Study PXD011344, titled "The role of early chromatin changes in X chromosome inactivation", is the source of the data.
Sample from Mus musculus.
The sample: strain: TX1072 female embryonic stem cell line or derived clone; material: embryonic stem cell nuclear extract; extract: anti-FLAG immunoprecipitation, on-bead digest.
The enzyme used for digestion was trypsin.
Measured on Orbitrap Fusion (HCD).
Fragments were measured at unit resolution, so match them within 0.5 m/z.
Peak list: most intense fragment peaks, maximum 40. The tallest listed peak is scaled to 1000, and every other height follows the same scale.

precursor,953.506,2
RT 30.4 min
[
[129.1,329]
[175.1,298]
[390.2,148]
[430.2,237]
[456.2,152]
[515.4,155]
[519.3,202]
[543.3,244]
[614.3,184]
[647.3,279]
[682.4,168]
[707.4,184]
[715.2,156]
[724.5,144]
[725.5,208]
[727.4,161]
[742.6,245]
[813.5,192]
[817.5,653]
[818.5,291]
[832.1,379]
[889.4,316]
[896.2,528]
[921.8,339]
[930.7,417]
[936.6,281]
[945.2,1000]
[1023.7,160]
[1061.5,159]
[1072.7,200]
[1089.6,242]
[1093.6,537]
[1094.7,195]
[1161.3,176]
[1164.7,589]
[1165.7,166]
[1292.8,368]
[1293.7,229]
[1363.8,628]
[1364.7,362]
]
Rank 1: DKGEIAQAYIGLKETNR, very strong
Modified residues: none; Chemical formula: C82H136N24O28; Cleavages seen: 12 of 16; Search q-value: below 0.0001; Protein's organism: Mus musculus; Observed mass: 1904.997 Da; Order not shown by the fragments: G3-E4, G11-K13, T15-N16
Fragment annotation: 175.1 y(1) | 390.2 y(3) | 519.3 y(4) | 817.5 y(7) | 930.7 y(8) | 1093.6 y(9) | 1164.7 y(10) | 1292.8 y(11) | 1363.8 y(12) | 682.4 y(12)++ | 832.1 y(15)++ | 896.2 y(16)++ | 430.2 b(4) | 543.3 b(5) | 614.3 b(6) | 813.5 b(8) | 1089.6 b(10) | 724.5 b(7)-H2O | 725.5 b(7)-NH3 | 515.4 a(5) | 647.3 y(5) or y(11)++ | 742.6 b(7) or y(6)-H2O | 818.5 y(7) M+1 | 1094.7 y(9) M+1 | 1165.7 y(10) M+1 | 1293.7 y(11) M+1 | 1364.7 y(12) M+1